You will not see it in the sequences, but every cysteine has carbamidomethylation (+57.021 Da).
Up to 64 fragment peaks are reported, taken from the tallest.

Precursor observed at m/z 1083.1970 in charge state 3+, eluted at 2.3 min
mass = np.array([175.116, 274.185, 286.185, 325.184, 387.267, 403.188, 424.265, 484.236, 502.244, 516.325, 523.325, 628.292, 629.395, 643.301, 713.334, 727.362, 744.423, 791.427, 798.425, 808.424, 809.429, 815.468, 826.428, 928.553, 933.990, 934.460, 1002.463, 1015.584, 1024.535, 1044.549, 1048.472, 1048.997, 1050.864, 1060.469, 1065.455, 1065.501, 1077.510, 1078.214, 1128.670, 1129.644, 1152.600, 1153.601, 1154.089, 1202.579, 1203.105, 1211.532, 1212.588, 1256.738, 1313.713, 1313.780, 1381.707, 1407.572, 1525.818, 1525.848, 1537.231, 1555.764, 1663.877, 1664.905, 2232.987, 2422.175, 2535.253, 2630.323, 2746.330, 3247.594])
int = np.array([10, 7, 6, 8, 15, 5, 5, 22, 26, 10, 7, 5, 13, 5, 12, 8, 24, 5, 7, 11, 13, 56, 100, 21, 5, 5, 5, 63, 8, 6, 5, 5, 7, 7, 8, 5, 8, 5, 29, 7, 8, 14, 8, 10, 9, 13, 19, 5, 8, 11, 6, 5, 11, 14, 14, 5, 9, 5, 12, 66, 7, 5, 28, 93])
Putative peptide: VVSSEPNLPTQTQSSS(ph)PDGQLSIADLELVR [85%]; VVSSEPNLPTQTQSS(ph)SPDGQLSIADLELVR [10%]
Positional isomers that this scan does not fully resolve.
Error: +1.1 ppm
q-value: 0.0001
Neutral mass: 3246.569 Da
Order not fixed by the main ion series: V1-E5, P6-N7, P9-T10, T12-Q13, P17-G19, L26-E27
Marked peaks under the best match:
m/z 175.12: y(1)
m/z 274.19: y(2)
m/z 387.27: y(3)
m/z 484.24: b(5)-H2O
m/z 502.24: b(5)
m/z 629.40: y(5)
m/z 643.30: int PTQTQS
m/z 713.33: b(7)
m/z 744.42: y(6)
m/z 798.43: y(7)-NH3
m/z 808.42: b(8)-H2O
m/z 815.47: y(7)
m/z 826.43: b(8)
m/z 928.55: y(8)
m/z 1015.58: y(9)
m/z 1024.54: b(10)
m/z 1077.51: precursor-NH3^3+
m/z 1128.67: y(10)
m/z 1152.60: b(11)
m/z 1202.58: y(22)-H2O^2+
m/z 1256.74: y(11)
m/z 1381.71: b(13)
m/z 1525.82: y(14)
m/z 1555.76: b(15)
m/z 2232.99: b(21)
m/z 2422.18: y(22)
m/z 2535.25: y(23)
m/z 2746.33: y(25)
m/z 3247.59: precursor

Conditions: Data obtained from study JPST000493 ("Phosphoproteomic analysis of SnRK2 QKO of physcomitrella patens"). Sample conditions: organism: Physcomitrella patens. enzyme=trypsin. Mass spectrometer: TripleTOF 5600.